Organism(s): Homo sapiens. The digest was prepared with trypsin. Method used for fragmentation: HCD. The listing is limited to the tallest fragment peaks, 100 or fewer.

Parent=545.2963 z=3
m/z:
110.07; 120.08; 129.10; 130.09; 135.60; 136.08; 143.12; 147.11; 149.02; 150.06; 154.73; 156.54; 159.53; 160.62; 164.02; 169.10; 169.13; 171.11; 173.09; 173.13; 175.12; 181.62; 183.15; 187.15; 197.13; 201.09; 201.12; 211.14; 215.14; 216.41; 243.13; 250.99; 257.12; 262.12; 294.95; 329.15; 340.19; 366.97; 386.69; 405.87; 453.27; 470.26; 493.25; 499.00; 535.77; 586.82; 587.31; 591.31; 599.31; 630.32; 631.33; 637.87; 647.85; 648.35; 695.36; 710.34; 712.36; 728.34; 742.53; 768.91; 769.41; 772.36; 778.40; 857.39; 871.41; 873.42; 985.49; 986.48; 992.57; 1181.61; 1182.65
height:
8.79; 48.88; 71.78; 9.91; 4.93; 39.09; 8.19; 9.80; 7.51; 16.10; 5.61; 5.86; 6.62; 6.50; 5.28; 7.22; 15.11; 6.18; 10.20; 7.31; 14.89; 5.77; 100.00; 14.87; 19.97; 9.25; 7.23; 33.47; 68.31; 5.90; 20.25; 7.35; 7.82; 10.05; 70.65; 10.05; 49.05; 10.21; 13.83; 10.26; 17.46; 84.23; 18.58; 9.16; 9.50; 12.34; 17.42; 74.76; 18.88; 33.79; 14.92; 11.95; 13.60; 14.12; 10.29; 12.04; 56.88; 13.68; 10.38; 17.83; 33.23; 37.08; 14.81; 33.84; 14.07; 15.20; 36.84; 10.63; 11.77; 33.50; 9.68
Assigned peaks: y1 +K at 147.11, y4 +PPE at 470.26, y5 +E at 599.31, y6 +E at 728.34, y7 +E at 857.39, y8 +K at 985.49, y8++ at 493.25, y10 +PV at 1181.61, y10++ at 591.31, y11++ +L at 647.85, y12++ +E at 712.36, y13++ +I at 768.91, b2 +PI at 211.14, b3 +E at 340.19, b4 +L at 453.27, b11++ at 631.33, y1-H2O at 129.10, y1-NH3 at 130.09, y6-H2O at 710.34, a2 at 183.15, int. PV-CO at 169.13, int. PV at 197.13, int. IE-CO at 215.14, int. IE at 243.13, y11++ 13C at 648.35
Putative peptide: PIELPVKEEEPPEK
Confidence in the match: almost certain, 99%
Monoisotopic mass: 1632.8611 Da | Precursor error: +3.7 ppm | Share of listed intensity explained: 57% | Cleavages seen: 11 of 13 | Protein match: SAP domain-containing ribonucleoprotein (SARNP, P82979) | Protein positions: 67-80 | Species: Homo sapiens | Neutral mass: 1632.867 Da | Order taken from the database: P5-V6, P12-E13